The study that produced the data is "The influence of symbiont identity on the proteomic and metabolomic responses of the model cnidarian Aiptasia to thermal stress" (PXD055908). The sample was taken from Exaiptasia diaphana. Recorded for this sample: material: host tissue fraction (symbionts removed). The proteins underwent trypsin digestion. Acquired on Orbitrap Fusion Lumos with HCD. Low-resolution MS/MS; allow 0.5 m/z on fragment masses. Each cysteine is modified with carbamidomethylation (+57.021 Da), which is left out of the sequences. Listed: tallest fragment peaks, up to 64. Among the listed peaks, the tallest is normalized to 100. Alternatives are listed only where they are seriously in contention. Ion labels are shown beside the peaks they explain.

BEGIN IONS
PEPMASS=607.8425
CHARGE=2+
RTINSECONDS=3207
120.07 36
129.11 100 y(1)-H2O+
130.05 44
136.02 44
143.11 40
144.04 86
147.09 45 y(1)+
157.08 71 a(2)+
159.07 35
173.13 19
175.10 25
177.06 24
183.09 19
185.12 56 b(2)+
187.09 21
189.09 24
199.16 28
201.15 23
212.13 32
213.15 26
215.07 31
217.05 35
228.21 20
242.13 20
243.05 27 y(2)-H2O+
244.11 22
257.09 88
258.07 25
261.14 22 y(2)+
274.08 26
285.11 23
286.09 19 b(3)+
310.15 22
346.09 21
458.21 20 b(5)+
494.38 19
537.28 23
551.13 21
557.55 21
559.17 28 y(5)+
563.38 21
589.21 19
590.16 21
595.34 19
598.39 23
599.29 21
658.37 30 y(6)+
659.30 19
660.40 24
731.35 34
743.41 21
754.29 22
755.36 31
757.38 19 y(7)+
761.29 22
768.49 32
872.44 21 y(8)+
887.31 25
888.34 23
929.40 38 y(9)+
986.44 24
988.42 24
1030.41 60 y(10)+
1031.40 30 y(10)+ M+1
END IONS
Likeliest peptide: AITGDVVNALNK, 99%
Source protein: LIM domain-containing protein (A0A913XIK3); Taxon: Exaiptasia diaphana; Precursor neutral mass: 1213.670 Da; Stretches of unproven order: A1-I2, N8-L10